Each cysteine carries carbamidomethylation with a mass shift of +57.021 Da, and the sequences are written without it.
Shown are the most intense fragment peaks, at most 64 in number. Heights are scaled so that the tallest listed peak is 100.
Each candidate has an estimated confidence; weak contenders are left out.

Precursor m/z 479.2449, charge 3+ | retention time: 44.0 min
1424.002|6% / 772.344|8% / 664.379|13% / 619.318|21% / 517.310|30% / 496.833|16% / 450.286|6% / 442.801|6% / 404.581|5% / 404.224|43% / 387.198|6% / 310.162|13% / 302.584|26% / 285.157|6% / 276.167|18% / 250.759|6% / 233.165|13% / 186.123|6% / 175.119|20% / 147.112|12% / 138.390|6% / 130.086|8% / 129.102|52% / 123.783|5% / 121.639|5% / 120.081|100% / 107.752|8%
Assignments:
y(1) +R	175.119
y(2) +T	276.167
y(3) +Q	404.224
y(4) +L	517.310
y(5) +F	664.379
b(2) +GK	186.123
b(7)	772.344
y(3)-17	387.198
F immonium	120.081
Candidate: GKQDLDDFLQTR
Conf.: very strong, 99%
Other possibilities: none in contention
PTMs: none
Elemental formula: C61H98N18O22
Precursor error: +1.8 ppm
Intensity explained: 53%
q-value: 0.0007
Source protein: Amidase domain-containing protein (ASPBRDRAFT_138510, A0A1L9U3M9)
Protein positions: 319-330
Protein's organism: Aspergillus brasiliensis
Observed mass: 1434.713 Da
Residues whose order the peaks leave open: G1-K2, Q3-D7

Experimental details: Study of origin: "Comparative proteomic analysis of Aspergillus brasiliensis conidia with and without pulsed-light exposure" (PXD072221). Species sampled: Aspergillus brasiliensis CBS 101740. Digestion was done with trypsin. The peptides were measured on Q Exactive HF.